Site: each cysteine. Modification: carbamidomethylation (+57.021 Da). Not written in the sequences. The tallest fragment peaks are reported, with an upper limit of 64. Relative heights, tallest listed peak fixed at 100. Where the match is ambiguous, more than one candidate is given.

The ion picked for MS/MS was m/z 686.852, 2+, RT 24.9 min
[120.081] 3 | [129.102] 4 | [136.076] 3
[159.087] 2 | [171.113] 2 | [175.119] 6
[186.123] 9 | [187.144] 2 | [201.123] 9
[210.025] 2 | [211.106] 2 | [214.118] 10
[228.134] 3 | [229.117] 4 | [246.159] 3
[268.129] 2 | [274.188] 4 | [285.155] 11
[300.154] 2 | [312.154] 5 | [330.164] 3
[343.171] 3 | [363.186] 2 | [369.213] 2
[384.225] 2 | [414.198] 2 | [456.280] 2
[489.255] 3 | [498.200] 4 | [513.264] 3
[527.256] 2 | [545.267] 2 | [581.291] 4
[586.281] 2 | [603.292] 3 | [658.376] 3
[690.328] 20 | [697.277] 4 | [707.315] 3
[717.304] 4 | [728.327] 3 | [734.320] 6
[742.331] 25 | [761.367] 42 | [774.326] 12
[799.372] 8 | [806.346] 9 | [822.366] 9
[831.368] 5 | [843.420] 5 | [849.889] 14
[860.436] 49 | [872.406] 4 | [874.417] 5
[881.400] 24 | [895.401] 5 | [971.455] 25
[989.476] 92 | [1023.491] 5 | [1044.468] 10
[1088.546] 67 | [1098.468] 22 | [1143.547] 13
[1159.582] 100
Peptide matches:
- NVAVEVASNGWAR: very strong
Modified residues: none
Calculated mass: 1371.6895 Da
Matched intensity: 62%
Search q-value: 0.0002
Measured neutral mass: 1371.689 Da
Order not fixed by the main ion series: N1-V2, G10-W11
Annotation:
| m/z | ion |
|---|---|
| 171.113 | internal VA |
| 175.119 | y(1) |
| 186.123 | a(2) |
| 201.123 | internal VE-CO |
| 211.106 | internal VE-H2O |
| 214.118 | b(2) |
| 229.117 | internal VE |
| 246.159 | y(2) |
| 268.129 | b(3)-NH3 |
| 285.155 | b(3) |
| 300.154 | internal AVE |
| 384.225 | b(4) |
| 489.255 | y(4) |
| 513.264 | b(5) |
| 603.292 | y(5) |
| 690.328 | y(6) |
| 761.367 | y(7) |
| 860.436 | y(8) |
| 989.476 | y(9) |
| 1088.546 | y(10) |
| 1159.582 | y(11) |

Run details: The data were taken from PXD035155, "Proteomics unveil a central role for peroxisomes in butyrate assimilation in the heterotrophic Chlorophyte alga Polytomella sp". Species of origin: Polytomella sp. SAG 198.80. Experimental condition: strain: SAG 198.80; material: cells; medium: HAP medium with acetate (1 gC/L); time: exponential growth phase. Proteins were subjected to digestion with trypsin. The mass spectrometer was Q Exactive HF.